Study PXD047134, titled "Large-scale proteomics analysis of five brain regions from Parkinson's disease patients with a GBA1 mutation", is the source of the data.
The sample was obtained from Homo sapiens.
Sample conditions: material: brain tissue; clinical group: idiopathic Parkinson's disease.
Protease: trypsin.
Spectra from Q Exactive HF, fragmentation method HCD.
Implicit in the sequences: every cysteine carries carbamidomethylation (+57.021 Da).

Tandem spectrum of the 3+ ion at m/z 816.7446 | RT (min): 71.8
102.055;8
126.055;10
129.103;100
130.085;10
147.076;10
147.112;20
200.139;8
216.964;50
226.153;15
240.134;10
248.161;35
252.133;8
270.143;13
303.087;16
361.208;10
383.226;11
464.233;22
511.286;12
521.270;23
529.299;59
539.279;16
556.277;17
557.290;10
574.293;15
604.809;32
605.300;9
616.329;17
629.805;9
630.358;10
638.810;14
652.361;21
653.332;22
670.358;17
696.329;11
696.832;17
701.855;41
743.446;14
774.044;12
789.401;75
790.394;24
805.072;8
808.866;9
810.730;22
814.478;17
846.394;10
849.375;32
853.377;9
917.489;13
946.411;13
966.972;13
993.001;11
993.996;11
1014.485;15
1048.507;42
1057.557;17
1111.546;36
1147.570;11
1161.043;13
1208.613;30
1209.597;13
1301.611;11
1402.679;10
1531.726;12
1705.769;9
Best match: KPYQLIAQDN[Deamidated]ETEKPIDSETK, probability 98%
Mass error: +2.1 ppm; Protein match: Excitatory amino acid transporter 1 (SLC1A3, P43003); Position in protein: 521-541; Organism: Homo sapiens; Measured neutral mass: 2447.212 Da
Marked peaks:
102.055;8 "imm(E)"
126.055;10 "?"
129.103;100 "y1-H2O"
130.085;10 "y1-NH3"
147.076;10 "?"
147.112;20 "y1"
200.139;8 "?"
216.964;50 "?"
226.153;15 "b2"
240.134;10 "?"
248.161;35 "y2"
252.133;8 "?"
270.143;13 "?"
303.087;16 "?"
361.208;10 "?"
383.226;11 "?"
464.233;22 "y4"
511.286;12 "?"
521.270;23 "?"
529.299;59 "?"
539.279;16 "?"
556.277;17 "?"
557.290;10 "?"
574.293;15 "y10^2"
604.809;32 "?"
605.300;9 "?"
616.329;17 "?"
629.805;9 "y11-H2O^2"
630.358;10 "b5"
638.810;14 "y11^2"
652.361;21 "?"
653.332;22 "?"
670.358;17 "?"
696.329;11 "y12^2"
696.832;17 "y12^2+i"
701.855;41 "b12^2"
743.446;14 "b6"
774.044;12 "y20^3"
789.401;75 "y7"
790.394;24 "?"
805.072;8 "?"
808.866;9 "y14-H2O^2"
810.730;22 "prec-H2O^3"
814.478;17 "b7"
846.394;10 "?"
849.375;32 "?"
853.377;9 "y15^2"
917.489;13 "y8"
946.411;13 "?"
966.972;13 "?"
993.001;11 "b17^2"
993.996;11 "?"
1014.485;15 "?"
1048.507;42 "?"
1057.557;17 "b9"
1111.546;36 "?"
1147.570;11 "y10"
1161.043;13 "?"
1208.613;30 "?"
1209.597;13 "?"
1301.611;11 "?"
1402.679;10 "b12"
1531.726;12 "b13"
1705.769;9 "y15"